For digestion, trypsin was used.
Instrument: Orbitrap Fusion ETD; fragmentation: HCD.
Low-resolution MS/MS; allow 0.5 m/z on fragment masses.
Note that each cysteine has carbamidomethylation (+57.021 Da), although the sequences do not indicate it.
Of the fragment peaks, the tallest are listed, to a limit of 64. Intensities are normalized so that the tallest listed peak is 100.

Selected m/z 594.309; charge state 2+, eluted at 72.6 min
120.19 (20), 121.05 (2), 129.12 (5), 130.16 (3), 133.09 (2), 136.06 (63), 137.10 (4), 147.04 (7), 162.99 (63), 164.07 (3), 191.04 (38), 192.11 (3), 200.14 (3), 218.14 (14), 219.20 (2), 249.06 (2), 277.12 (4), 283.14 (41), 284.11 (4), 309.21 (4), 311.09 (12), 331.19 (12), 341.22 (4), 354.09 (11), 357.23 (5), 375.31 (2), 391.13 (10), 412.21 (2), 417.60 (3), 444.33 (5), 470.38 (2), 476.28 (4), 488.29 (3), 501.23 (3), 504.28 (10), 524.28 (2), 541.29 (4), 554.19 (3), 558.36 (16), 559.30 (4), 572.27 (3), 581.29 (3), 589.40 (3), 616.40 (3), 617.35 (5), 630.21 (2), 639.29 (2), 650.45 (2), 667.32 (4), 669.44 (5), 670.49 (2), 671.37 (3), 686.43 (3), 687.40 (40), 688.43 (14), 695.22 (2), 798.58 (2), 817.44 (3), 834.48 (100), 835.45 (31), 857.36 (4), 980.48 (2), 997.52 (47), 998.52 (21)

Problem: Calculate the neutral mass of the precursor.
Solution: Using (m/z − 1.00728) × 2, the mass is 1186.603 Da.

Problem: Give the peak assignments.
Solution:
147.04 y1 +K
218.14 y2 +A
331.19 y3 +L
444.33 y4 +L
558.36 y5 +N
687.40 y6 +E
834.48 y7 +F
997.52 y8 +Y
191.04 b1 +[Carbamyl]-F
354.09 b2 +Y
501.23 b3 +F
630.21 b4 +E
857.36 b6 +NL
129.12 y1-H2O
200.14 y2-H2O
541.29 y5-NH3
669.44 y6-H2O
817.44 y7-NH3
980.48 y8-NH3
162.99 a1
120.19 imm F
136.06 imm Y
559.30 y5 13C
670.49 y6-H2O 13C
688.43 y6 13C
835.45 y7 13C
998.52 y8 13C

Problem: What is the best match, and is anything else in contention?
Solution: [Carbamyl]-FYFENLLAK (good)